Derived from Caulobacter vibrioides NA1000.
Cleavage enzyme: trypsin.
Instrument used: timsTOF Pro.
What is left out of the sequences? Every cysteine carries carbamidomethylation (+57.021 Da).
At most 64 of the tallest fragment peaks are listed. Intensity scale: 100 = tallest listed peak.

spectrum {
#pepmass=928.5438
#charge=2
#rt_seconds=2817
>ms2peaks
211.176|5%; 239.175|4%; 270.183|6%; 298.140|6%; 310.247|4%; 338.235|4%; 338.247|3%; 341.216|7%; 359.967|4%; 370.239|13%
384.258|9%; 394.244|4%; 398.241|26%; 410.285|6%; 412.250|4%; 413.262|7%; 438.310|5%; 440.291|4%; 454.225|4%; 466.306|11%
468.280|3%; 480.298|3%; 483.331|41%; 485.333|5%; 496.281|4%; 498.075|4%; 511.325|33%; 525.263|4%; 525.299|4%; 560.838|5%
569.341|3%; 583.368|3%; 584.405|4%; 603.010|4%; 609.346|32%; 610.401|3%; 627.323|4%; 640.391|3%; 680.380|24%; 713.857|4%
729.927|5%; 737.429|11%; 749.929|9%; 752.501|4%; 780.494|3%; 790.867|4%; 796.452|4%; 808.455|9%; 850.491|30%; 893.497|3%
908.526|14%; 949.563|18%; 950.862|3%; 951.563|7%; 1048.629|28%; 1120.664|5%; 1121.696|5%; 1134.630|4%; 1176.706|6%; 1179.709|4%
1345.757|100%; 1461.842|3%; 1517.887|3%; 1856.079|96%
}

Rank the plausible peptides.
  GIVAGLPEAVVGIAPHSLR [99%]

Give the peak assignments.
- 609.346: y5
- 680.380: y6
- 850.491: y8
- 949.563: y9
- 1048.629: y10
- 1345.757: y13
- 729.927: y14²⁺
- 270.183: b3
- 341.216: b4
- 398.241: b5
- 511.325: b6
- 737.429: b8
- 808.455: b9
- 1176.706: b13
- 749.929: y15-NH3²⁺
- 483.331: a6
- 1856.079: precursor
- 298.140: int. PEA
- 496.281: int. PEAVV

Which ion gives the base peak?
Peak at m/z 1345.757, assigned y13: the last 13 residues (PEAVVGIAPHSLR), charge 1+.

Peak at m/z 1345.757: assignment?
m/z 1345.757: y13, the last 13 residues (PEAVVGIAPHSLR), charge 1+.

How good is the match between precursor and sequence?
The calculated m/z comes out at 928.5413, for an error of +2.7 ppm.

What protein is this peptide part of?
N-formimino-L-glutamate deiminase (CCNA_01012, A0A0H3C6Y1), residues 200 to 218.